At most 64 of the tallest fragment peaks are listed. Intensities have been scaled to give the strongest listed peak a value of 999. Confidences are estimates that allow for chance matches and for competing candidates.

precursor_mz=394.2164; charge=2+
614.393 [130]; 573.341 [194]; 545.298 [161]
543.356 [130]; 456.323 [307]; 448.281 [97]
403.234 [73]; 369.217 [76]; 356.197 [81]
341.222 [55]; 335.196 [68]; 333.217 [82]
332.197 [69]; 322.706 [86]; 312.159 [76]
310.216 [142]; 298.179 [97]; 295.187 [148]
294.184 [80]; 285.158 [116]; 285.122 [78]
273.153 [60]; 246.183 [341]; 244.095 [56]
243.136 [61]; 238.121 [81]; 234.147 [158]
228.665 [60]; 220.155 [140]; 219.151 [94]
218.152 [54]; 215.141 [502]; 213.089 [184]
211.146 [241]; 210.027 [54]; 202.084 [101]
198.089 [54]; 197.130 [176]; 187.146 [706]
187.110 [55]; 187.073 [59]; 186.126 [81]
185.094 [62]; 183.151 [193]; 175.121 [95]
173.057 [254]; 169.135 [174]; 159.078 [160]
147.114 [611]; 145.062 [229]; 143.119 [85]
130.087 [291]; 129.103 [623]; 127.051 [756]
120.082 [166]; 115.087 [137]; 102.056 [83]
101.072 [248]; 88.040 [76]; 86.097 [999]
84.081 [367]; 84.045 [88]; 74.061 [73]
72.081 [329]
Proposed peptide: LEPDVSK
Reliability: 80%
Not ruled out: other 20%
Precursor neutral mass: 786.418 Da
Fragment matches:
614.393 [130] ?; 573.341 [194] ?; 545.298 [161] y5
543.356 [130] ?; 456.323 [307] ?; 448.281 [97] ?
403.234 [73] ?; 369.217 [76] ?; 356.197 [81] ?
341.222 [55] ?; 335.196 [68] ?; 333.217 [82] y3
332.197 [69] ?; 322.706 [86] ?; 312.159 [76] int(PDV)
310.216 [142] ?; 298.179 [97] ?; 295.187 [148] ?
294.184 [80] ?; 285.158 [116] ?; 285.122 [78] ?
273.153 [60] y5^2; 246.183 [341] ?; 244.095 [56] ?
243.136 [61] b2; 238.121 [81] ?; 234.147 [158] y2
228.665 [60] ?; 220.155 [140] ?; 219.151 [94] ?
218.152 [54] ?; 215.141 [502] a2; 213.089 [184] ?
211.146 [241] ?; 210.027 [54] ?; 202.084 [101] ?
198.089 [54] ?; 197.130 [176] ?; 187.146 [706] ?
187.110 [55] ?; 187.073 [59] ?; 186.126 [81] ?
185.094 [62] ?; 183.151 [193] ?; 175.121 [95] ?
173.057 [254] ?; 169.135 [174] ?; 159.078 [160] ?
147.114 [611] y1; 145.062 [229] ?; 143.119 [85] ?
130.087 [291] y1-NH3; 129.103 [623] y1-H2O; 127.051 [756] ?
120.082 [166] ?; 115.087 [137] ?; 102.056 [83] immonium E
101.072 [248] ?; 88.040 [76] immonium D; 86.097 [999] immonium L/I
84.081 [367] immonium K-NH3; 84.045 [88] immonium E-H2O; 74.061 [73] ?
72.081 [329] immonium V

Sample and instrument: The sample was sourced from Saccharomyces cerevisiae. Sample conditions: method: nano C18 LC, Orbitrap Fusion DDA, label-free. Digestion protease: trypsin. The peptide ions were fragmented by HCD.